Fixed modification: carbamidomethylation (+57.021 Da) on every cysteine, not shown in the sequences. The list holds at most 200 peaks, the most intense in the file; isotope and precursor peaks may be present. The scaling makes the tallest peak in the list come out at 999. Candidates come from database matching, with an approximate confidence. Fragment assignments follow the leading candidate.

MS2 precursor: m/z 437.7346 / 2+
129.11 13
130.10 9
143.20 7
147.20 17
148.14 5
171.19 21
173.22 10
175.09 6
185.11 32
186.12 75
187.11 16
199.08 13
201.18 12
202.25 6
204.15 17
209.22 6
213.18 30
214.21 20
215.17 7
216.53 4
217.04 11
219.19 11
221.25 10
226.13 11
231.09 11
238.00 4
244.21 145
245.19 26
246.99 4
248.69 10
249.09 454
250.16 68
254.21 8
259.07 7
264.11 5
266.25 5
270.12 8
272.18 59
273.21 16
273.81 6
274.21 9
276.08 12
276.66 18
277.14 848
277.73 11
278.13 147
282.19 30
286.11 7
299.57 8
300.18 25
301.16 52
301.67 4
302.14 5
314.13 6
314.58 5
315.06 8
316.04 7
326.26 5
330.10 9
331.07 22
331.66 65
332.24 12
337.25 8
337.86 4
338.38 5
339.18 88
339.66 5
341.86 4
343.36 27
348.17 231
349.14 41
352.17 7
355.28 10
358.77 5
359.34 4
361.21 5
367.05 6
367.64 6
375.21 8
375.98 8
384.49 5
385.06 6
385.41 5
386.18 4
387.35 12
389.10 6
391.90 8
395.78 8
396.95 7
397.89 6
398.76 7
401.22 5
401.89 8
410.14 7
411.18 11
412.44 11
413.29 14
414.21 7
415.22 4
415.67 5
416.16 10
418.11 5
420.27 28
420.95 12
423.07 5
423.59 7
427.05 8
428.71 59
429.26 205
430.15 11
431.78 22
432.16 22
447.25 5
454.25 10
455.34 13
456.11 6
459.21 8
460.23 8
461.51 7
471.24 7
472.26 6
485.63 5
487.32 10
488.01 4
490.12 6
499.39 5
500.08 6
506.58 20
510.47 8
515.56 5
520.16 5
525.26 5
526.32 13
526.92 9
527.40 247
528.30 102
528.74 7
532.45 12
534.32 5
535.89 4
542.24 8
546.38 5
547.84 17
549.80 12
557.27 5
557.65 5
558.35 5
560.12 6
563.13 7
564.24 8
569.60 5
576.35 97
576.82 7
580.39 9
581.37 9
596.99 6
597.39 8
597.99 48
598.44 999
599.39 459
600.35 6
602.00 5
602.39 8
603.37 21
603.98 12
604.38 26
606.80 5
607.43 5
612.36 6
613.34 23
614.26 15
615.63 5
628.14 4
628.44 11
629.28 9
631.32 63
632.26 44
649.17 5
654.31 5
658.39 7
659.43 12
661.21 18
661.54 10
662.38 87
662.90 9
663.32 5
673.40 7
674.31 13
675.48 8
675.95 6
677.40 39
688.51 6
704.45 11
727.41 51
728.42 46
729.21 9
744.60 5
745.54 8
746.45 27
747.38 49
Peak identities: 598.44 y(6)+ | 277.14 b(2)+ | 599.39 y(6)+ isotope | 249.09 a(2)+ | 527.40 y(5)+ | 348.17 b(3)+ | 244.21 y(2)+ | 528.30 y(5)+ isotope | 631.32 b(6)+ | 428.71 precursor-H2O++ | 727.41 y(7)+ | 728.42 b(7)+ | 343.36 y(3)+ | 613.34 b(6)-H2O+ | 603.37 a(6)+
Top hit: FEAPSVPK, almost certain, 99%
Molecular formula: C41H63N9O12
Explained intensity: 58%
Cleavages seen: 6 of 7
Protein: TolA protein (AB1Y20_022937, A0AB34JES2)
Order taken from the database: P4-S5

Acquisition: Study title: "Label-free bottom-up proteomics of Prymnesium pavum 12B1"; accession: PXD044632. The sample analysed here came from Prymnesium parvum. Sample details: strain: 12B1; material: lyophilized cell pellet; extract: tryptic peptides (urea/SDS lysate). Proteolysis: trypsin. Instrument = Orbitrap Fusion; fragmentation = CID. Expect fragment mass errors of up to 0.5 m/z.